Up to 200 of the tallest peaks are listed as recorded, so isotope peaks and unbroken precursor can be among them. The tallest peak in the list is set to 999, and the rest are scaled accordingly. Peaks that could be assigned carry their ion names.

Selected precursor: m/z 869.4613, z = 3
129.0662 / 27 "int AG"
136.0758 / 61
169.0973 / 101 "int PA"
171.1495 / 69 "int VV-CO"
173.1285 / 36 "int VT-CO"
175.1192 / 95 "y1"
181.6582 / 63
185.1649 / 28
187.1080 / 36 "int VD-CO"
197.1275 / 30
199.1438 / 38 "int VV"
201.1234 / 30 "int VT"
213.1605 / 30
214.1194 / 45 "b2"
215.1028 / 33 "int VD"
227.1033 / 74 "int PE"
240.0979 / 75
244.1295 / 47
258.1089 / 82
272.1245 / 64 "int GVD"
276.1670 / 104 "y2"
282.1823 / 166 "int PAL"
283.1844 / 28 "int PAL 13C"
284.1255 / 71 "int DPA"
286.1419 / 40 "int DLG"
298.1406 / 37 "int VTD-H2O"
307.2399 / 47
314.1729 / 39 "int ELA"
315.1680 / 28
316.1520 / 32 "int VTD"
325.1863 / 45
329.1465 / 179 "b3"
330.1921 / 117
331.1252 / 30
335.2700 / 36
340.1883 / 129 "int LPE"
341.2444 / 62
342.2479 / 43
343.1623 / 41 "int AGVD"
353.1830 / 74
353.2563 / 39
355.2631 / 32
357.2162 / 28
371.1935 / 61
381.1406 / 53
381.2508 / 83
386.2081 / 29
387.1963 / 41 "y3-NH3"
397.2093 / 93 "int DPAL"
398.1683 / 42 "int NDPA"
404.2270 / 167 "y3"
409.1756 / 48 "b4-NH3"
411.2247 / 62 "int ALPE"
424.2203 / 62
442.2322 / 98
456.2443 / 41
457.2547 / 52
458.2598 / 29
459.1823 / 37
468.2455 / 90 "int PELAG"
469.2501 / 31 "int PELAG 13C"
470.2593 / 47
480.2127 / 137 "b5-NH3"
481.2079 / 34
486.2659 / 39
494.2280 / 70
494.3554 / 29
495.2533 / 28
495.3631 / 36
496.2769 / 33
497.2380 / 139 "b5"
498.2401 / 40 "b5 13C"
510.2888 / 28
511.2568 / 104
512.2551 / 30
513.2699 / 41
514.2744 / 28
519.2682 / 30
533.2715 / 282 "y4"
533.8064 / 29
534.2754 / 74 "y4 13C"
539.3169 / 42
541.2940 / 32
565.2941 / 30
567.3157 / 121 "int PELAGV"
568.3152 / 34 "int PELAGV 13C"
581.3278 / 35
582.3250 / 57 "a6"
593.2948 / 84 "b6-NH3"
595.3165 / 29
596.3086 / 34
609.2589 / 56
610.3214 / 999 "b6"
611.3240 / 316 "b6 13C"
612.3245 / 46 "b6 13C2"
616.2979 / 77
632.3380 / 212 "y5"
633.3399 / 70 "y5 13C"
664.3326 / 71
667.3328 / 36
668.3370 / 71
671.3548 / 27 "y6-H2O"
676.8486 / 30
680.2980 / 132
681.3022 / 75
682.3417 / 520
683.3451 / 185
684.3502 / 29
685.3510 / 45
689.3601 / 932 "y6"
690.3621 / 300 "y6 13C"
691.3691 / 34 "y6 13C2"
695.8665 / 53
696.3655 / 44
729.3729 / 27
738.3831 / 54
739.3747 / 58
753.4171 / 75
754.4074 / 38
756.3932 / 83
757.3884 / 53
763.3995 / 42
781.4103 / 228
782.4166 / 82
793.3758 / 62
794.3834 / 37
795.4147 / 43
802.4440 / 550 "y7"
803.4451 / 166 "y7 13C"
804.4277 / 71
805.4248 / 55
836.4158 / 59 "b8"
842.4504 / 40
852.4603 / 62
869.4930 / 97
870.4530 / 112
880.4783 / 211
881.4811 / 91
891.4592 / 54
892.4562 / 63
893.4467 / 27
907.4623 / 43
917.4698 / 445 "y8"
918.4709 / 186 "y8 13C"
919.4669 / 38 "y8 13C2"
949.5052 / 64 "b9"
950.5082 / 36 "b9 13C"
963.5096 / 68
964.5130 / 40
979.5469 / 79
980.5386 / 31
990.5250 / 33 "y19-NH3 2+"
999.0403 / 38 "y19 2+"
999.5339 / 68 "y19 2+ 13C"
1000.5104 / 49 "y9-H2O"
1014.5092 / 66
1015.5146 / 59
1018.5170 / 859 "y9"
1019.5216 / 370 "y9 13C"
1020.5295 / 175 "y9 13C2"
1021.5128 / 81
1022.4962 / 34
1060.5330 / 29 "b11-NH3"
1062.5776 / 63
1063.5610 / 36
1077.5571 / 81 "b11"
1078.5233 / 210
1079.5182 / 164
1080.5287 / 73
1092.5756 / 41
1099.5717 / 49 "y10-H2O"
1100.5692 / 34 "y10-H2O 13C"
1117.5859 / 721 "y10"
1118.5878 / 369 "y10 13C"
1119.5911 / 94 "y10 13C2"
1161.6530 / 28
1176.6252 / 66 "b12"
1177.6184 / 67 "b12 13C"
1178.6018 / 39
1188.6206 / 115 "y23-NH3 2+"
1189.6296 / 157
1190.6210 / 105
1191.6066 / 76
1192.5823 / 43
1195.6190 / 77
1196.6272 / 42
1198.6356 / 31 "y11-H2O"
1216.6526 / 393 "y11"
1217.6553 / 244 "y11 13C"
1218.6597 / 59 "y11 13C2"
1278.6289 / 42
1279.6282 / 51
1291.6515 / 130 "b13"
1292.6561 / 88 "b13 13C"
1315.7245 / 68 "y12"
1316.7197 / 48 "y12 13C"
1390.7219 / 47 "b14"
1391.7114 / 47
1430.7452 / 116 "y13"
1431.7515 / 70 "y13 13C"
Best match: VNDPALPELAGVDVVVTDLGVEQTR - high, 99%
Modifications: none | Formula: C113H188N30O40 | Calculated mass: 2605.3599 Da | Precursor error: +0.8 ppm | Intensity explained: 62% | Cleavages seen: 20 of 24 | Protein's organism: Mycobacterium tuberculosis | Order not shown by the fragments: V1-N2, P4-A5, P7-E8, A10-G11
Apparently also in the isolation window: EQIAATAAISAGDQSIGDLIAEAM[Oxidation]DK (3+), giving 258.1089: b2, 371.1935: b3, 442.2322: b4, 513.2699: b5, 609.2589: y5, 680.2980: y6, 685.3510: b7, 756.3932: b8, 793.3758: y7, 1278.6289: y12

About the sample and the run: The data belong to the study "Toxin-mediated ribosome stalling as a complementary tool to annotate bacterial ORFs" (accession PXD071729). The sample under study is from Mycobacterium tuberculosis H37Rv. Digestion enzyme: trypsin. Instrument used: Orbitrap Eclipse.